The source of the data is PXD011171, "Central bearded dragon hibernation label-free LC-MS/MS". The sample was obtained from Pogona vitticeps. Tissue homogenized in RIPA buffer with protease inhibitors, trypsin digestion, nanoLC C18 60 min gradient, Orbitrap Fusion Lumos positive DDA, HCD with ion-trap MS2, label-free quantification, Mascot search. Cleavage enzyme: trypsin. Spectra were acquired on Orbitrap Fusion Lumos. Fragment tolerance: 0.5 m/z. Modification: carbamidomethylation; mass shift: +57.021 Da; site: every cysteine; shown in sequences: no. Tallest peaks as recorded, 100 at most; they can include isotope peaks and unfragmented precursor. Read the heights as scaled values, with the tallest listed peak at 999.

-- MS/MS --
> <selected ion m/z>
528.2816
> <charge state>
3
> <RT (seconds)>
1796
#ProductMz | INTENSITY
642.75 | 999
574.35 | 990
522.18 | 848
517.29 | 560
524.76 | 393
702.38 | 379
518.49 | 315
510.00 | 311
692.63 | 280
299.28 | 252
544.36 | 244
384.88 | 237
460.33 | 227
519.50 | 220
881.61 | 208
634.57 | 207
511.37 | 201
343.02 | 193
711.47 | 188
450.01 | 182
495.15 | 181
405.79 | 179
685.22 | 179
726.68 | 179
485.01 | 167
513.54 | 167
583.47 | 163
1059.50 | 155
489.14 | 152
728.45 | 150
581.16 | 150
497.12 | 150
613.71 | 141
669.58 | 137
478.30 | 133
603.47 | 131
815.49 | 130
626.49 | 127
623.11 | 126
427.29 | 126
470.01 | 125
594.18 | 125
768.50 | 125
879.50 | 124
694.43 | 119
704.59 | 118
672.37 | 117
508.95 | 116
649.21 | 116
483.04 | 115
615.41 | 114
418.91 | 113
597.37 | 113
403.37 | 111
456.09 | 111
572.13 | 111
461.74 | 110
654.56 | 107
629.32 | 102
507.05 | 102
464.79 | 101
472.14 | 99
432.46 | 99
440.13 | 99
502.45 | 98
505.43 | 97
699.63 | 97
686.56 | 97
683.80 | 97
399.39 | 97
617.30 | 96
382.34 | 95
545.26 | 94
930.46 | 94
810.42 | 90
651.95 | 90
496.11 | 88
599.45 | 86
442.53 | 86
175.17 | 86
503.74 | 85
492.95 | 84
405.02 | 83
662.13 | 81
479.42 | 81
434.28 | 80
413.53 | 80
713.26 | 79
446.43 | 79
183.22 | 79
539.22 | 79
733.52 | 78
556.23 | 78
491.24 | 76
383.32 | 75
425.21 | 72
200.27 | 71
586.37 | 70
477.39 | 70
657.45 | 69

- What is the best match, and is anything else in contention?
  KAVPKEDIQGGGGGGGR
Estimated probability: 99%

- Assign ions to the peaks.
  175.17 (y1 +R), 403.37 (y5), 460.33 (y6 +G), 517.29 (y7 +G), 574.35 (y8 +G), 702.38 (y9 +Q), 815.49 (y10 +I), 930.46 (y11 +D), 1059.50 (y12 +E), 642.75 (y14^2 +PK), 692.63 (y15^2 +V), 200.27 (b2 +KA), 299.28 (b3 +V), 768.50 (b7), 384.88 (b7^2), 881.61 (b8 +I), 505.43 (b9^2 +Q), 183.22 (b2-NH3)

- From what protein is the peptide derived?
  Heterogeneous nuclear ribonucleoprotein A0 (HNRNPA0, A0A6J0STK9), residues 172 to 188.